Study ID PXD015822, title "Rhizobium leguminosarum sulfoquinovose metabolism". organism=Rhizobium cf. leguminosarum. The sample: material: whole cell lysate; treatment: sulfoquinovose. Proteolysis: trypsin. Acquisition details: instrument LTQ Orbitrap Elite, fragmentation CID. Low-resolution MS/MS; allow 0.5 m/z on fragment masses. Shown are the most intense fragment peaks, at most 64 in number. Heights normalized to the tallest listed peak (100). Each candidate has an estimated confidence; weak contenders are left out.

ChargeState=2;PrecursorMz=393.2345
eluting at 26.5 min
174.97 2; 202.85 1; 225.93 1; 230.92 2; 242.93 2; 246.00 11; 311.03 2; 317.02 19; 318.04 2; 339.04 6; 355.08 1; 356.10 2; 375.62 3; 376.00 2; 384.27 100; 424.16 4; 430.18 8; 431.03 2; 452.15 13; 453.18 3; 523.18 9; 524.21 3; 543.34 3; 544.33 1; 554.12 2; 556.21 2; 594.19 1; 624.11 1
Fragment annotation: 174.97 = y1 +R; 246.00 = y2 +A; 317.02 = y3 +A; 430.18 = y4 +L; 543.34 = y5 +L; 356.10 = b3 +QNL; 339.04 = b3-NH3; 452.15 = b4-NH3; 523.18 = b5-NH3; 384.27 = prec-H2O++; 431.03 = y4 isotope; 453.18 = b4-NH3 isotope; 524.21 = b5-NH3 isotope; 544.33 = y5 isotope
Call: QNLLAAR
Match confidence: 98%
Alternative assignments: none close
Calculated monoisotopic mass: 784.4555 Da | Precursor error: -1.4 ppm | Share of listed intensity explained: 87% | Backbone bonds with an ion: 5 of 6